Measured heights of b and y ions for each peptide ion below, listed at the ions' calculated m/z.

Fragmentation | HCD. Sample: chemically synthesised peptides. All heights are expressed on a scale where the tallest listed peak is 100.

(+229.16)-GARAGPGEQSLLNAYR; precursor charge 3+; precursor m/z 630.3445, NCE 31
m/z = 175.119 y = 100 ann = y1
m/z = 257.669 y = 20 ann = b3^2
m/z = 321.698 y = 13 ann = b5^2
m/z = 338.182 y = 7 ann = y2
m/z = 398.735 y = 7 ann = b7^2
m/z = 409.219 y = 13 ann = y3
m/z = 463.256 y = 60 ann = b8^2
m/z = 523.262 y = 33 ann = y4
m/z = 527.286 y = 27 ann = b9^2
m/z = 570.802 y = 40 ann = b10^2
m/z = 627.344 y = 73 ann = b11^2
m/z = 636.346 y = 40 ann = y5
m/z = 683.886 y = 67 ann = b12^2
m/z = 740.907 y = 93 ann = b13^2
m/z = 749.430 y = 27 ann = y6
m/z = 776.426 y = 100 ann = b14^2
m/z = 836.462 y = 53 ann = y7
m/z = 857.957 y = 53 ann = b15^2
m/z = 964.521 y = 40 ann = y8
m/z = 1150.585 y = 7 ann = y10

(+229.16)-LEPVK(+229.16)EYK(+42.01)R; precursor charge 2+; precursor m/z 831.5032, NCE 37
m/z = 175.119 y = 61 ann = y1
m/z = 343.254 y = 77 ann = b1
m/z = 472.297 y = 100 ann = b2
m/z = 508.288 y = 38 ann = y3
m/z = 513.342 y = 4 ann = b5^2
m/z = 569.350 y = 5 ann = b3
m/z = 577.863 y = 11 ann = b6^2
m/z = 595.858 y = 28 ann = y7^2
m/z = 637.330 y = 9 ann = y4
m/z = 659.395 y = 5 ann = b7^2
m/z = 660.380 y = 15 ann = y8^2
m/z = 668.418 y = 18 ann = b4
m/z = 744.447 y = 12 ann = b8^2
m/z = 994.588 y = 9 ann = y5
m/z = 1190.709 y = 58 ann = y7
m/z = 1319.752 y = 11 ann = y8

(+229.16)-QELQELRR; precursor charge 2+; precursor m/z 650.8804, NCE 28
m/z = 175.119 y = 100 ann = y1
m/z = 331.220 y = 3 ann = y2
m/z = 358.229 y = 11 ann = b1
m/z = 444.304 y = 10 ann = y3
m/z = 487.271 y = 18 ann = b2
m/z = 563.825 y = 16 ann = b7^2
m/z = 600.355 y = 14 ann = b3
m/z = 701.405 y = 3 ann = y5
m/z = 728.414 y = 13 ann = b4
m/z = 814.489 y = 4 ann = y6
m/z = 857.457 y = 33 ann = b5
m/z = 943.532 y = 3 ann = y7
m/z = 970.541 y = 14 ann = b6
m/z = 1126.642 y = 48 ann = b7

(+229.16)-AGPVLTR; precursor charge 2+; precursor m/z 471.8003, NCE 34
m/z = 175.119 y = 100 ann = y1
m/z = 276.167 y = 6 ann = y2
m/z = 301.207 y = 21 ann = b1
m/z = 358.229 y = 23 ann = b2
m/z = 389.251 y = 3 ann = y3
m/z = 455.282 y = 3 ann = b3
m/z = 554.350 y = 61 ann = b4
m/z = 585.372 y = 7 ann = y5
m/z = 642.393 y = 22 ann = y6
m/z = 667.434 y = 52 ann = b5
m/z = 768.482 y = 23 ann = b6

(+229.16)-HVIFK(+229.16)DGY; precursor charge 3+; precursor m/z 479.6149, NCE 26
m/z = 182.081 y = 17 ann = y1
m/z = 233.652 y = 11 ann = b2^2
m/z = 239.103 y = 6 ann = y2
m/z = 290.194 y = 18 ann = b3^2
m/z = 354.130 y = 5 ann = y3
m/z = 363.729 y = 4 ann = b4^2
m/z = 367.229 y = 47 ann = b1
m/z = 429.732 y = 6 ann = y5^2
m/z = 466.298 y = 100 ann = b2
m/z = 486.274 y = 4 ann = y6^2
m/z = 542.358 y = 43 ann = b5^2
m/z = 579.382 y = 30 ann = b3
m/z = 599.871 y = 22 ann = b6^2
m/z = 628.382 y = 24 ann = b7^2
m/z = 711.387 y = 38 ann = y4
m/z = 858.456 y = 93 ann = y5
m/z = 971.540 y = 6 ann = y6

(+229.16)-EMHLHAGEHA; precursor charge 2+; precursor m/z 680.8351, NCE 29
m/z = 227.114 y = 69 ann = y2
m/z = 356.156 y = 6 ann = y3
m/z = 359.213 y = 11 ann = b1
m/z = 413.178 y = 29 ann = y4
m/z = 439.231 y = 11 ann = b5^2
m/z = 474.750 y = 9 ann = b6^2
m/z = 484.215 y = 41 ann = y5
m/z = 490.253 y = 8 ann = b2
m/z = 503.261 y = 13 ann = b7^2
m/z = 567.782 y = 73 ann = b8^2
m/z = 621.274 y = 23 ann = y6
m/z = 627.312 y = 36 ann = b3
m/z = 636.311 y = 100 ann = b9^2
m/z = 734.358 y = 9 ann = y7
m/z = 740.396 y = 36 ann = b4
m/z = 871.417 y = 5 ann = y8
m/z = 877.455 y = 43 ann = b5
m/z = 948.492 y = 25 ann = b6
m/z = 1002.457 y = 5 ann = y9
m/z = 1005.514 y = 8 ann = b7
m/z = 1134.556 y = 34 ann = b8

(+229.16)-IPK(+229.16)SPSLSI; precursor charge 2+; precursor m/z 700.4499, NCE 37
m/z = 132.102 y = 1 ann = y1
m/z = 219.134 y = 6 ann = y2
m/z = 343.254 y = 100 ann = b1
m/z = 440.307 y = 1 ann = b2
m/z = 442.802 y = 19 ann = b4^2
m/z = 516.303 y = 5 ann = y5
m/z = 529.326 y = 3 ann = y8^2
m/z = 534.845 y = 38 ann = b6^2
m/z = 591.387 y = 22 ann = b7^2
m/z = 603.335 y = 3 ann = y6
m/z = 634.903 y = 17 ann = b8^2
m/z = 797.565 y = 1 ann = b3
m/z = 884.597 y = 2 ann = b4
m/z = 960.593 y = 2 ann = y7
m/z = 1057.646 y = 55 ann = y8

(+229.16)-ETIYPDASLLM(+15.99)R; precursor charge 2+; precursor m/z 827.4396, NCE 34
m/z = 175.119 y = 40 ann = y1
m/z = 359.213 y = 59 ann = b1
m/z = 460.260 y = 62 ann = b2
m/z = 573.345 y = 70 ann = b3
m/z = 706.392 y = 37 ann = y6
m/z = 736.408 y = 100 ann = b4
m/z = 918.471 y = 20 ann = y8
m/z = 948.488 y = 81 ann = b6
m/z = 1019.525 y = 8 ann = b7
m/z = 1081.535 y = 12 ann = y9
m/z = 1106.557 y = 19 ann = b8
m/z = 1219.641 y = 24 ann = b9
m/z = 1295.666 y = 7 ann = y11
m/z = 1332.725 y = 9 ann = b10

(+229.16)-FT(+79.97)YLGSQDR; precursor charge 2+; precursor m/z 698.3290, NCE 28
m/z = 175.119 y = 73 ann = y1
m/z = 290.146 y = 5 ann = y2
m/z = 377.239 y = 29 ann = b1
m/z = 418.204 y = 3 ann = y3
m/z = 505.237 y = 7 ann = y4
m/z = 558.253 y = 30 ann = b2
m/z = 562.258 y = 35 ann = y5
m/z = 675.342 y = 26 ann = y6
m/z = 721.316 y = 5 ann = b3
m/z = 834.400 y = 17 ann = b4
m/z = 838.405 y = 100 ann = y7
m/z = 891.422 y = 5 ann = b5
m/z = 1106.512 y = 2 ann = b7
m/z = 1221.539 y = 13 ann = b8